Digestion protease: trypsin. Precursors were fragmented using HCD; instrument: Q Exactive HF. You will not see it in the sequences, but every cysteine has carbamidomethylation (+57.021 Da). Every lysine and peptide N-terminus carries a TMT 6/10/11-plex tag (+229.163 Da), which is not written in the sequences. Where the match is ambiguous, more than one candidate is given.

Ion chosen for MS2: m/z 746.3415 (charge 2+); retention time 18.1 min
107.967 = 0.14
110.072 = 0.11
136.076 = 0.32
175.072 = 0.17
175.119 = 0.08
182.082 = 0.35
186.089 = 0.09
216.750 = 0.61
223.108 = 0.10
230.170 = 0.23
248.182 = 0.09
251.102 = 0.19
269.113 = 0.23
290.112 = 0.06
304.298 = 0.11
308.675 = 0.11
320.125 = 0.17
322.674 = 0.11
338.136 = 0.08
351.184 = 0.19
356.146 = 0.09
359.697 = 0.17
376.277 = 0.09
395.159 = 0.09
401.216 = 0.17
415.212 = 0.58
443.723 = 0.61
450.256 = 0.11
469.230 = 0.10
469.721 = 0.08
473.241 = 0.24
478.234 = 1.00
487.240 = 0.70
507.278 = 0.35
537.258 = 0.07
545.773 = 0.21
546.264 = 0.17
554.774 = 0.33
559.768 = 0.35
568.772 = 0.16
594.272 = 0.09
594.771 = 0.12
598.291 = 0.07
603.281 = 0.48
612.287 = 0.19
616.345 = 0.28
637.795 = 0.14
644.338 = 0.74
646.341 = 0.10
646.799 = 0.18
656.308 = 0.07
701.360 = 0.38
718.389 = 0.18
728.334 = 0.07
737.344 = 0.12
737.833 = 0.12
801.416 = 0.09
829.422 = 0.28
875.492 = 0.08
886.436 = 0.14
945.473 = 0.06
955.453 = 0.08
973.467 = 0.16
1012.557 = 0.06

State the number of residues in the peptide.
Length: 12 residues.

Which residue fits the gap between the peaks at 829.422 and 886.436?
The gap comes to 57.014. The residue that fits is glycine (G), residue mass 57.021.

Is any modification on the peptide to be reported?
Nope.

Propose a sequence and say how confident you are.
GYGHGQGSYSSY (99%)

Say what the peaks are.
y1 +Y at 182.08 | y2 +S at 269.11 | y3 +S at 356.15 | b2 +GY at 450.26 | b3 +G at 507.28 | b4 +H at 644.34 | b5 +G at 701.36 | b6 +Q at 829.42 | b6++ at 415.21 | b7 +G at 886.44 | b7++ at 443.72 | b8 +S at 973.47 | b8++ at 487.24 | b9++ +Y at 568.77 | b10++ +S at 612.29 | y2-H2O at 251.10 | y3-H2O at 338.14 | b8-H2O at 955.45 | b8-H2O++ at 478.23 | b9-H2O++ at 559.77 | b10-H2O++ at 603.28 | b11-H2O++ at 646.80 | a4 at 616.35 | a8 at 945.47 | parent-NH3++ at 737.83 | internal SS at 175.07 | internal GQ at 186.09 | internal GSYS at 395.16 | Imm-H at 110.07 | Imm-Y at 136.08 | tag ion at 230.17